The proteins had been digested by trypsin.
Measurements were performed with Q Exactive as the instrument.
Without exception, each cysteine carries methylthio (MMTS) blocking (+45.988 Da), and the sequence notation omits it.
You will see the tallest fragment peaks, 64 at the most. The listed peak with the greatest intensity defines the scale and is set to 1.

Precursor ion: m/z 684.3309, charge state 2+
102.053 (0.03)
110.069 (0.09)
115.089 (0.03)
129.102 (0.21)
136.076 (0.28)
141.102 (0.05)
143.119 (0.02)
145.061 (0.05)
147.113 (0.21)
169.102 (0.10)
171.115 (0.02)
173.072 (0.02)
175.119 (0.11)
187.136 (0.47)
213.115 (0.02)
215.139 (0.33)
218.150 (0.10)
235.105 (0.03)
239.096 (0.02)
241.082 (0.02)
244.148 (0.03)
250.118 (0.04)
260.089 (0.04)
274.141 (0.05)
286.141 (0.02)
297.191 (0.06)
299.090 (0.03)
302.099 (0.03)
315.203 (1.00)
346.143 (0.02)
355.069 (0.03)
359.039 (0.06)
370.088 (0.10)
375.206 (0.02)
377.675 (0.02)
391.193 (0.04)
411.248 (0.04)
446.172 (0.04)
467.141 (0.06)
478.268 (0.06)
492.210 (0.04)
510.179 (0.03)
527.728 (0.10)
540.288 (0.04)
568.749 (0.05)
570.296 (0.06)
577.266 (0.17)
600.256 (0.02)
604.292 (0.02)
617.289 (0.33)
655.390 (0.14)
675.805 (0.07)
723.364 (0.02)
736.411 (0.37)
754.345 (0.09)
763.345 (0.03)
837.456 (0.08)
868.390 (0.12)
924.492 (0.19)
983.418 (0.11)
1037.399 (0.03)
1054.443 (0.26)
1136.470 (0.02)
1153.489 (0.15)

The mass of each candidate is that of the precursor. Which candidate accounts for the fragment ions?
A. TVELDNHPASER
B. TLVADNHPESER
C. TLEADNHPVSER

Answer: B
b and y ions that find a matching peak: 2 for A, 12 for B and 4 for C.

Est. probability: 0.99
Annotation: 175.119 (y1), 391.193 (y3), 617.289 (y5), 754.345 (y6), 377.675 (y6²⁺), 868.390 (y7), 983.418 (y8), 492.210 (y8²⁺), 1054.443 (y9), 527.728 (y9²⁺), 577.266 (y10²⁺), 215.139 (b2), 600.256 (y5-NH3), 568.749 (y10-NH3²⁺), 675.805 (p-NH3²⁺), 286.141 (internal VAD), 110.069 (imm. H)